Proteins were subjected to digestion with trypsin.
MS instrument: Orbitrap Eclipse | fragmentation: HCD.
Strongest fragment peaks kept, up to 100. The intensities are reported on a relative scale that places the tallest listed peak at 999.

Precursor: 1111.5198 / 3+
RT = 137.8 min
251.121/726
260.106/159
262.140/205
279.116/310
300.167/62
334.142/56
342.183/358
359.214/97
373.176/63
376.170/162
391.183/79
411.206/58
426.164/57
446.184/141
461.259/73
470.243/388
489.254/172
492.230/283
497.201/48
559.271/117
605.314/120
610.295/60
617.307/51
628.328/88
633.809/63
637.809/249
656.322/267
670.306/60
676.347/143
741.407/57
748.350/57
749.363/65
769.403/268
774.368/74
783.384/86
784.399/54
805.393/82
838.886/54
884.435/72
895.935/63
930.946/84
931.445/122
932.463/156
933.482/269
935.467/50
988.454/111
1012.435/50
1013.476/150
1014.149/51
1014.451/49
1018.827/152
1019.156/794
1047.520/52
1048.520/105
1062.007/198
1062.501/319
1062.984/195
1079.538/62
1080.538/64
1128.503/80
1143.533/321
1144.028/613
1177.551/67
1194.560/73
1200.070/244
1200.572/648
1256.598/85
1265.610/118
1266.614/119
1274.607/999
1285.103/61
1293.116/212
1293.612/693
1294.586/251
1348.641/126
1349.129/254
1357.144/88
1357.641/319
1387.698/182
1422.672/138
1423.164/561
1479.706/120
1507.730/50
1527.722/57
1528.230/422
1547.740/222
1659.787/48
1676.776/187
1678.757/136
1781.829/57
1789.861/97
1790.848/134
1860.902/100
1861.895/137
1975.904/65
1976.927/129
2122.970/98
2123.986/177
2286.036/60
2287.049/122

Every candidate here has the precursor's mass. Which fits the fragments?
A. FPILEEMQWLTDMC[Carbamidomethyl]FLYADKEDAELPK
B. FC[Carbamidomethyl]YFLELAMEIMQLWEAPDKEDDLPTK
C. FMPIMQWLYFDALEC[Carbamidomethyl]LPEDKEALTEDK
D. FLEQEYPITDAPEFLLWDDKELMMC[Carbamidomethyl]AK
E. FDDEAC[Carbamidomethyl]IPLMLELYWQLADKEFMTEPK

(C)
For the b and y ions, the match counts are 0 for A, 5 for B, 36 for C, 1 for D and 1 for E.

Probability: 99%
What each peak is: a2 (251.12), internal MQ (260.11), y2 (262.14), b2 (279.12), internal FDA (334.14), internal MPI (342.18), y3-18 (373.18), b3 (376.17), y3 (391.18), internal YFD (426.16), internal MQW (446.18), a4 (461.26), internal PIMQ (470.24), b4 (489.25), y4 (492.23), internal YFDA (497.20), internal IMQW (559.27), y5 (605.31), y11^2+ (637.81), internal PIMQW (656.32), internal PEDKEA (670.31), y6 (676.35), b6 (748.35), internal PIMQWL (769.40), y13^2+ (774.37), y7 (805.39), y14^2+ (838.89), y16^2+ (930.95), y16^2+ M+1 (931.45), y8 (933.48), y17^2+ (988.45), y25^3+ (1018.83), b8 (1047.52), y9 (1048.52), y18^2+ (1062.01), y26^3+ (1062.50), y19^2+ (1143.53), y19^2+ M+1 (1144.03), y10 (1177.55), y20^2+ (1200.07), y20^2+ M+1 (1200.57), y11-18 (1256.60), y11 (1274.61), y21^2+ (1293.12), y22-17^2+ (1348.64), y22^2+ (1357.14), b10 (1357.64), y12 (1387.70), y23^2+ (1422.67), y25^2+ (1527.72), y13 (1547.74), y14 (1676.78), y15 (1789.86), y16 (1860.90), y16 M+1 (1861.90), y17 (1975.90), y18 (2122.97), y18 M+1 (2123.99), y19 (2286.04), y19 M+1 (2287.05)